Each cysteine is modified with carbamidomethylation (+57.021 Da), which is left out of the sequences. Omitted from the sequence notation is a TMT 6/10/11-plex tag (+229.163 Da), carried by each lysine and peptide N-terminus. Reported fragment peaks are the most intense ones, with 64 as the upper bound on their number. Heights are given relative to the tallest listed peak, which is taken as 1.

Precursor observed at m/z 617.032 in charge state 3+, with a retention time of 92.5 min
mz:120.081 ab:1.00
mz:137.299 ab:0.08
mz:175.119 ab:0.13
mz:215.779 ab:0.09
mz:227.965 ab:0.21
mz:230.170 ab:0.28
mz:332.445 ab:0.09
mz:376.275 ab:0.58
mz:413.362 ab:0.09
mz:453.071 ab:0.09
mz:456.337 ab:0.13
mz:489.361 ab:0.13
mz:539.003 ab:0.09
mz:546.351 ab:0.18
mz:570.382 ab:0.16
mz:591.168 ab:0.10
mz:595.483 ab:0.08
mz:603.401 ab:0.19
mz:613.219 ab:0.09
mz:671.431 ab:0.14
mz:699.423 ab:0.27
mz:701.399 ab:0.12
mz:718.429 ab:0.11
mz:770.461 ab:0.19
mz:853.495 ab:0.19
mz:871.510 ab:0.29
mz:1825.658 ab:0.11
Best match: LLNEATFLDNLK
Est. probability: 0.99
Molecular formula: C79[13C]8H143N17[15N]2O24
Theoretical neutral mass: 1848.0762 Da
Explained intensity: 73%
Cleavages seen: 9 of 11
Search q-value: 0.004
Protein: Myosin heavy chain 95F (jar, Q01989)
Protein positions: 67-78
Species: Drosophila melanogaster
Neutral mass: 1848.074 Da
Residues whose order the peaks leave open: L1-L2, F7-L8
Peak identities: immonium F (120.081); y1 (376.275); b6 (871.510); tag ion (230.170); b4 (699.423); b6-18 (853.495); y3 (603.401); b5 (770.461); b3 (570.382); a4 (671.431); y2 (489.361); b2 (456.337); y4-17 (701.399); y4 (718.429)

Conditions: The sample analysed here came from Drosophila melanogaster. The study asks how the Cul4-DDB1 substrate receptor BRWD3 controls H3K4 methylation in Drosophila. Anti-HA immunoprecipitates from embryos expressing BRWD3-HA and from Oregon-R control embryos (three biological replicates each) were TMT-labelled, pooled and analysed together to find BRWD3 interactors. Sample conditions: material: embryos; time: 18-24 h after egg laying; extract: anti-HA immunoprecipitation; mixed conditions: BRWD3-HA IP and Oregon-R control IP, 3 replicates each. Protease: trypsin. Note that the data were acquired on Orbitrap Fusion with HCD fragmentation.